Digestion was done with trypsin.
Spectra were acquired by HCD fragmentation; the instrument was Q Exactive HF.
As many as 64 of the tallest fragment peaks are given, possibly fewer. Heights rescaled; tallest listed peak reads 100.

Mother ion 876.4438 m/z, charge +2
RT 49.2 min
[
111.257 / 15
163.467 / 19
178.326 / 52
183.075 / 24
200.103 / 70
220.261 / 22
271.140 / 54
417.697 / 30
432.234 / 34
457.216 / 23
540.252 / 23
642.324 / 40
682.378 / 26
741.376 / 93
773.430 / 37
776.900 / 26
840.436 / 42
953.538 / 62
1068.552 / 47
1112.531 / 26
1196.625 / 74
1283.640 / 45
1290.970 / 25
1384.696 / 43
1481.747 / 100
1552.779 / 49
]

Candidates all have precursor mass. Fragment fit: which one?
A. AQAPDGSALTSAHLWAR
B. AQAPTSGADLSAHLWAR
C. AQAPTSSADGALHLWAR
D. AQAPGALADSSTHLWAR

Chosen: B (AQAPTSGADLSAHLWAR). Matches among the b and y ions: 11 for A, 15 for B, 12 for C and 9 for D.

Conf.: confident, 99%
Peak labels: 183.075 b2-NH3, 200.103 b2, 271.140 b3, 432.234 y3, 642.324 y12²⁺, 682.378 y5, 741.376 y14²⁺, 776.900 y15²⁺, 840.436 y7, 953.538 y8, 1068.552 y9, 1196.625 y11, 1283.640 y12, 1384.696 y13, 1481.747 y14, 1552.779 y15